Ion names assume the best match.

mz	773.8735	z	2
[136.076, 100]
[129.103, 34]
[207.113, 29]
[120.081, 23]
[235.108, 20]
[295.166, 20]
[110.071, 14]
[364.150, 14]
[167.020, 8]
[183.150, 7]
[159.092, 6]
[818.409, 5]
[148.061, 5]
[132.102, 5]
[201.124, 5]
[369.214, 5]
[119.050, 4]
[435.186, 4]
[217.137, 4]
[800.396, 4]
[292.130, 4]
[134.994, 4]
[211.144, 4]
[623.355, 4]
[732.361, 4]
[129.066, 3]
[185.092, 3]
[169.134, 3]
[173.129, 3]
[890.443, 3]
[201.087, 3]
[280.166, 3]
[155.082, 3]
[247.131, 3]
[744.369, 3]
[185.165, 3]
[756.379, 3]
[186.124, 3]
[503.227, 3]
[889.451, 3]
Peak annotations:
- y1 +L, 132.102
- y2 +Y, 295.166
- y7, 744.369
- b2 +AY, 235.108
- b3 +E, 364.150
- b4 +A, 435.186
- b7 +PSL, 732.361
- a2, 207.113
- internal-GA, 129.066
- internal-SL-28, 173.129
- internal-PS, 185.092
- internal-EA, 201.087
- internal-SL, 201.124
- internal-YGA, 292.130
- internal-APSL, 369.214
- immonium Y, 136.076
Candidates:
#1 AYEAPSLATGYGAYL: 0.99
Theoretical neutral mass: 1545.7351 Da
Error: -1.7 ppm
Protein: Proteasome subunit beta type-4 (PSMB4, P28070)
Neutral mass: 1545.732 Da

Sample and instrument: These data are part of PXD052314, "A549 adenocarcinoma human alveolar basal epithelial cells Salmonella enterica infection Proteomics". Organisms in this study: Escherichia coli and Homo sapiens. Conditions of this sample: strain: A549; material: cells. Sample preparation did not include digestion with a protease. Instrument and fragmentation method: Orbitrap Exploris 480, HCD.